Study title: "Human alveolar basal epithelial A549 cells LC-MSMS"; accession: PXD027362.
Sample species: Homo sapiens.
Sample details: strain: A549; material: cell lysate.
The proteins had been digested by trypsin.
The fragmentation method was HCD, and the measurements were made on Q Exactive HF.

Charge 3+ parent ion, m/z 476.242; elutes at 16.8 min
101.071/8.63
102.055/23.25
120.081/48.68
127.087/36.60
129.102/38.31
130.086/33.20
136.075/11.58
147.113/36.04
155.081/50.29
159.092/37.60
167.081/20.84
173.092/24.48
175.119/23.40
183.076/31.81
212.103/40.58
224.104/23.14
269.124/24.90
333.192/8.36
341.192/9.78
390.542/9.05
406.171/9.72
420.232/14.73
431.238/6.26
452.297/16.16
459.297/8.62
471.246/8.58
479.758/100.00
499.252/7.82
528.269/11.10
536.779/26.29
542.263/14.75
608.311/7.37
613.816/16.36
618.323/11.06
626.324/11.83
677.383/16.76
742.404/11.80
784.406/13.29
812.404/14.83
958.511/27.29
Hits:
- EAGPNPSRPTSWK [0.99]
Modified residues: none
Backbone bonds with an ion: 7 of 12
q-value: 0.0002
Protein match: SAFB-like transcription modulator (SLTM, Q9NWH9)
Residues: 872-884
Organism: Homo sapiens
Order not shown by the fragments: E1-A2, P6-R8, P9-S11
Fragment matches: y1 +K at 147.113; y2 +W at 333.192; y5 +PTS at 618.323; y8 +PSR at 958.511; y8²⁺ at 479.758; y9²⁺ +N at 536.779; y10³⁺ +P at 390.542; y11²⁺ +G at 613.816; y1-H2O at 129.102; y1-NH3 at 130.086; y8-NH3²⁺ at 471.246; y9-NH3²⁺ at 528.269; b2-H2O at 183.076; a1 at 102.055; a2 at 173.092; internal-GP-CO at 127.087; internal-GP at 155.081; internal-PN at 212.103; internal-GPN at 269.124; internal-PSR at 341.192; internal-PSRPTS at 626.324; Imm-W at 159.092